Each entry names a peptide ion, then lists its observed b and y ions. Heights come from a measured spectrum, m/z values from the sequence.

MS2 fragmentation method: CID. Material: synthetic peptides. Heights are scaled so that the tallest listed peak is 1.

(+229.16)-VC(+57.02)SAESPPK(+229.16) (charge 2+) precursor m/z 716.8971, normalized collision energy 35
570.381/1.00 (y3)
863.413/0.97 (b6)
776.381/0.86 (b5)
657.413/0.72 (y4)
376.276/0.56 (y1)
1104.556/0.36 (y8)
647.338/0.27 (b4)
473.328/0.25 (y2)
329.239/0.21 (b1)
944.525/0.20 (y7)
576.301/0.19 (b3)
489.269/0.18 (b2)
786.456/0.18 (y5)
857.493/0.16 (y6)
552.781/0.08 (y8^2)
960.466/0.04 (b7)
472.766/0.02 (y7^2)
1057.519/0.02 (b8)

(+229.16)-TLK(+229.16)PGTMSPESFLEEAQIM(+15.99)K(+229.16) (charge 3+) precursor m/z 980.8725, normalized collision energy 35
1153.111/1.00 (b17^2)
1053.563/0.85 (b15^2)
1089.082/0.78 (b16^2)
924.521/0.73 (b13^2)
1209.653/0.61 (b18^2)
867.979/0.39 (b12^2)
801.560/0.34 (b3)
637.881/0.32 (b8^2)
750.928/0.29 (b10^2)
1093.576/0.29 (y7)
794.444/0.27 (b11^2)
764.454/0.24 (y4)
835.491/0.24 (y5)
989.042/0.24 (b14^2)
636.395/0.22 (y3)
523.311/0.20 (y2)
964.534/0.20 (y6)
1274.754/0.20 (b8)
1283.171/0.17 (b19^2)
785.405/0.15 (y11^2)
376.276/0.12 (y1)
594.365/0.12 (b7^2)
1187.722/0.12 (b7)
1206.660/0.12 (y8)
401.284/0.10 (b3^2)
833.932/0.10 (y12^2)
528.845/0.07 (b6^2)
1070.529/0.07 (y17^2)
1440.761/0.07 (y10)
444.302/0.05 (b2)
1249.158/0.05 (y18^2)
1305.700/0.05 (y19^2)
1353.729/0.05 (y9)
1666.856/0.05 (y12)
955.634/0.02 (b5)
1056.682/0.02 (b6)
1734.950/0.02 (b12)

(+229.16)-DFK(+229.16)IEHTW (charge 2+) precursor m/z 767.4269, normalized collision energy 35
614.858/1.00 (b6^2)
665.382/0.85 (b7^2)
546.329/0.51 (b5^2)
345.197/0.31 (b1)
1091.650/0.30 (b5)
1189.657/0.18 (y7)
962.608/0.17 (b4)
849.523/0.13 (b3)
481.807/0.10 (b4^2)
443.204/0.08 (y3)
595.332/0.08 (y7^2)
685.330/0.07 (y5)
1042.588/0.06 (y6)
1228.709/0.05 (b6)
572.246/0.04 (y4)
306.145/0.03 (y2)
343.169/0.02 (y5^2)
492.266/0.02 (b2)
521.798/0.02 (y6^2)

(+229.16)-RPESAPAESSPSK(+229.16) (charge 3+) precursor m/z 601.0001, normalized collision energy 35
560.361/1.00 (y3)
534.288/0.69 (b8^2)
621.320/0.50 (b10^2)
612.367/0.40 (b3)
577.804/0.34 (b9^2)
280.684/0.25 (y3^2)
734.425/0.25 (y5)
463.308/0.22 (y2)
469.766/0.19 (b7^2)
647.393/0.18 (y4)
376.276/0.14 (y1)
770.436/0.11 (b5)
385.722/0.08 (b5^2)
434.248/0.08 (b6^2)
516.282/0.06 (y8^2)
1067.568/0.06 (b8)
1241.632/0.06 (b10)
306.687/0.05 (b3^2)
551.801/0.05 (y9^2)
324.200/0.04 (y4^2)
386.271/0.04 (b1)
669.846/0.04 (b11^2)
863.467/0.04 (y6)
1031.557/0.04 (y8)
350.203/0.03 (b4^2)
699.399/0.03 (b4)
713.362/0.03 (b12^2)
934.504/0.03 (y7)
938.526/0.03 (b7)
467.756/0.02 (y7^2)
708.364/0.02 (y12^2)
1154.600/0.02 (b9)
367.716/0.01 (y5^2)
1189.626/0.01 (y10)

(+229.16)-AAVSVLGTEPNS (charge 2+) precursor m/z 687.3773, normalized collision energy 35
1057.609/1.00 (b9)
317.146/0.46 (y3)
657.413/0.17 (b5)
770.497/0.17 (b6)
928.567/0.17 (b8)
717.341/0.14 (y7)
604.257/0.12 (y6)
446.188/0.08 (y4)
471.313/0.03 (b3)
827.519/0.03 (b7)
903.442/0.03 (y9)
220.093/0.01 (y2)
547.236/0.01 (y5)

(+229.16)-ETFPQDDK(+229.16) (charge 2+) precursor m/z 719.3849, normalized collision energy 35
831.441/1.00 (y5)
376.276/0.88 (y1)
491.303/0.76 (y2)
947.467/0.76 (b6)
1062.494/0.72 (b7)
607.329/0.64 (b3)
1079.557/0.33 (y7)
460.260/0.30 (b2)
832.440/0.29 (b5)
359.213/0.22 (b1)
978.509/0.18 (y6)
606.330/0.14 (y3)
416.224/0.08 (y5^2)
704.382/0.04 (b4)
734.388/0.03 (y4)

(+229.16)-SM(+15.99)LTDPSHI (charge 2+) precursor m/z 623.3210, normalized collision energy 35
793.396/1.00 (b5)
453.246/0.64 (y4)
557.774/0.55 (b8^2)
568.273/0.41 (y5)
977.481/0.15 (b7)
577.322/0.13 (b3)
269.161/0.12 (y2)
356.193/0.03 (y3)
464.238/0.03 (b2)
678.369/0.03 (b4)
890.449/0.03 (b6)
669.320/0.01 (y6)

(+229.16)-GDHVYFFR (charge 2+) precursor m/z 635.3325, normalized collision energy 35
868.446/1.00 (y6)
402.219/0.81 (b2)
539.278/0.27 (b3)
401.208/0.24 (b5^2)
801.409/0.18 (b5)
474.742/0.17 (b6^2)
948.478/0.14 (b6)
1095.546/0.13 (b7)
319.677/0.12 (b4^2)
638.346/0.08 (b4)
731.388/0.07 (y5)
287.192/0.05 (b1)
469.256/0.04 (y3)
322.187/0.03 (y2)
548.277/0.03 (b7^2)
983.473/0.03 (y7)
434.727/0.01 (y6^2)